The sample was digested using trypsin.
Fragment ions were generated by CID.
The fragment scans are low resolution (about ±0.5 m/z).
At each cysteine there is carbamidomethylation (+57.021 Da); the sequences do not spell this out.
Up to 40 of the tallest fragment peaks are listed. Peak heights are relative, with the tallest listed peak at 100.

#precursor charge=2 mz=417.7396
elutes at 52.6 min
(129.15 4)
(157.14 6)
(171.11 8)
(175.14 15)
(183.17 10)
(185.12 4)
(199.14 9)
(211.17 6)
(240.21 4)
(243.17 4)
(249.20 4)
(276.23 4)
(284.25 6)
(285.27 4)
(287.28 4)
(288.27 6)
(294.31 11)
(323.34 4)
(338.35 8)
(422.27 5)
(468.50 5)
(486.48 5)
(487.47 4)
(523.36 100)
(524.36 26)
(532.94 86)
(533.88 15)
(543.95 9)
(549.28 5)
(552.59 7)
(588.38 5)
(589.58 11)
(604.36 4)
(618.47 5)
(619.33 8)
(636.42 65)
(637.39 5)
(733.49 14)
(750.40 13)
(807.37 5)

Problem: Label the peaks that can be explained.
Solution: y3 +QFK 422.27, y4 +T 523.36, y5 +I 636.42, y6 +P 733.49, b2 +TP 199.14, y1-H2O 129.15, y2-H2O 276.23, y5-H2O 618.47, y5-NH3 619.33, a2 171.11, a3 284.25, y2 or b3-H2O 294.31, y5+i 637.39

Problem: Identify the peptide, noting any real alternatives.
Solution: TPITQFK (firm)

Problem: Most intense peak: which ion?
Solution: m/z 523.36 = y4; the last 4 residues (TQFK), charge 1+.

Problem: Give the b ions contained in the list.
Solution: b2.

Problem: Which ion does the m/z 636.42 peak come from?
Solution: The signal at m/z 636.42 corresponds to y5, namely the last 5 residues (ITQFK), charge 1+.